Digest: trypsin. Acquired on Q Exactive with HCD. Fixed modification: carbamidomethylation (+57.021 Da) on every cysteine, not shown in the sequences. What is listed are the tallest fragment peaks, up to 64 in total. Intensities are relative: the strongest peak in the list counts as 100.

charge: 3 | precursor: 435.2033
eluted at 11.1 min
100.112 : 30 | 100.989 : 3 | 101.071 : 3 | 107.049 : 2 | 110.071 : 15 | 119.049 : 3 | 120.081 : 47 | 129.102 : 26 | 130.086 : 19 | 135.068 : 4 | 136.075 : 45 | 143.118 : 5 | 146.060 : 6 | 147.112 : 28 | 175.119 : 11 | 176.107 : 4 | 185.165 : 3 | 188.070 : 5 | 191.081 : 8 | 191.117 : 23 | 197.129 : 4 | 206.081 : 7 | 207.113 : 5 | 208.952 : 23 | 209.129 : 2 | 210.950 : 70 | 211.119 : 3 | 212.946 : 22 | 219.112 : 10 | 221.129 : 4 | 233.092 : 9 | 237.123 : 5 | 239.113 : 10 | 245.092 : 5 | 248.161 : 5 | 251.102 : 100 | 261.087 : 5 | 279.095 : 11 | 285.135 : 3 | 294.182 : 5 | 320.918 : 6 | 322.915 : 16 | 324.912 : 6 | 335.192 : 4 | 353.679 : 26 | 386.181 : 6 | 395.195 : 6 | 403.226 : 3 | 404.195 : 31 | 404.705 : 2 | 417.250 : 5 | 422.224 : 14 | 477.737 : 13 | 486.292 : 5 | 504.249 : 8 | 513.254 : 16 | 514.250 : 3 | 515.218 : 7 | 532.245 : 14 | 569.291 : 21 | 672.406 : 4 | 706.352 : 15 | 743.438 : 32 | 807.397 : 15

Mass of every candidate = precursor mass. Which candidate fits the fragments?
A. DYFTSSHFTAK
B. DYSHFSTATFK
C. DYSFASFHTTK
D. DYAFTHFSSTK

(D)
The b and y ions that match come to 3 for A, 4 for B, 4 for C and 11 for D.

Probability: 99%
What each peak is: {"a2": 251.10, "imm. F": 120.08, "imm. Y": 136.08, "y1": 147.11, "y6²⁺": 353.68, "y1-H2O": 129.10, "int(AF-CO)": 191.12, "y5": 569.29, "y1-NH3": 130.09, "y9²⁺": 513.25, "y6": 706.35, "imm. H": 110.07, "y7": 807.40, "y4": 422.22, "y8²⁺": 477.74, "b2": 279.10, "int(AF)": 219.11, "int(TH)": 239.11, "y9-H2O²⁺": 504.25, "y7-H2O²⁺": 395.20, "int(FTH)": 386.18, "b2-H2O": 261.09, "y2": 248.16, "y3": 335.19, "int(TH-CO)": 211.12, "int(HF)": 285.14}